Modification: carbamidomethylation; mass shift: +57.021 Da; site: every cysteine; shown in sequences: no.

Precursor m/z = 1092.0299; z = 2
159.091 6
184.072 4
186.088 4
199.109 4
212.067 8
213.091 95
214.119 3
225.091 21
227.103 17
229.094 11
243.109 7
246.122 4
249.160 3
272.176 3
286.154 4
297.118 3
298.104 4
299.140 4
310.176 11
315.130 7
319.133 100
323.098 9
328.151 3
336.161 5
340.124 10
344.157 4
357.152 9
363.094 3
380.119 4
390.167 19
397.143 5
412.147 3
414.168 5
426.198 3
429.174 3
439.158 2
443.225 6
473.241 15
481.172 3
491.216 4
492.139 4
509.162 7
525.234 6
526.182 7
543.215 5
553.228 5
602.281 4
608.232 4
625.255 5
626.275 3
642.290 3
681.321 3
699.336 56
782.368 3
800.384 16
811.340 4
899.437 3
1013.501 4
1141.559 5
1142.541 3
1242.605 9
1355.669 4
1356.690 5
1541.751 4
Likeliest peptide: NNQGEVWITGANVTPEYYK
Posterior probability: 99%
Lower-ranked matches: -
Modifications: none | Elemental formula: C98H143N25O32 | Calculated monoisotopic mass: 2182.0331 Da | Matched intensity: 44% | Backbone bonds with an ion: 15 of 18 | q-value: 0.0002 | Species: Saccharomyces cerevisiae | Observed mass: 2182.045 Da | Order taken from the database: G10-A11, Y18-K19
Fragment assignments:
159.091 6 immonium W
184.072 4 ?
186.088 4 ?
199.109 4 ?
212.067 8 b2-NH3
213.091 95 ?
214.119 3 ?
225.091 21 ?
227.103 17 ?
229.094 11 b2
243.109 7 int GAN
246.122 4 ?
249.160 3 ?
272.176 3 ?
286.154 4 ?
297.118 3 int QGE-H2O
298.104 4 ?
299.140 4 ?
310.176 11 y2
315.130 7 int QGE
319.133 100 ?
323.098 9 ?
328.151 3 int TPE
336.161 5 ?
340.124 10 b3-NH3
344.157 4 int TGAN
357.152 9 b3
363.094 3 ?
380.119 4 ?
390.167 19 int PEY
397.143 5 b4-NH3
412.147 3 ?
414.168 5 b4
426.198 3 ?
429.174 3 int NQGE
439.158 2 ?
443.225 6 ?
473.241 15 y3
481.172 3 ?
491.216 4 int TPEY
492.139 4 ?
509.162 7 ?
525.234 6 ?
526.182 7 b5-NH3
543.215 5 b5
553.228 5 int PEYY
602.281 4 y4
608.232 4 ?
625.255 5 b6-NH3
626.275 3 ?
642.290 3 b6
681.321 3 y5-H2O
699.336 56 y5
782.368 3 y6-H2O
800.384 16 y6
811.340 4 b7-NH3
899.437 3 y7
1013.501 4 y8
1141.559 5 y10
1142.541 3 ?
1242.605 9 y11
1355.669 4 y12
1356.690 5 ?
1541.751 4 y13

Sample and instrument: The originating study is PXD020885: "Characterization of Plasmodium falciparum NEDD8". Organism of origin: Saccharomyces cerevisiae. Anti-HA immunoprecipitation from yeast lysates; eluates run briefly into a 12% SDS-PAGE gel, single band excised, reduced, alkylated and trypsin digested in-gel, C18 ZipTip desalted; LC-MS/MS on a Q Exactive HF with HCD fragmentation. Sample details: strain: BY4741; material: anti-HA immunoprecipitate of cell lysate; genotype: rub1 deletion expressing HA-tagged P. falciparum NEDD8; treatment: anti-HA immunoprecipitation; medium: YPD; extract: in-gel tryptic digest. Digestion of the proteins employed trypsin. Fragmentation was carried out by HCD, with Q Exactive HF as the instrument.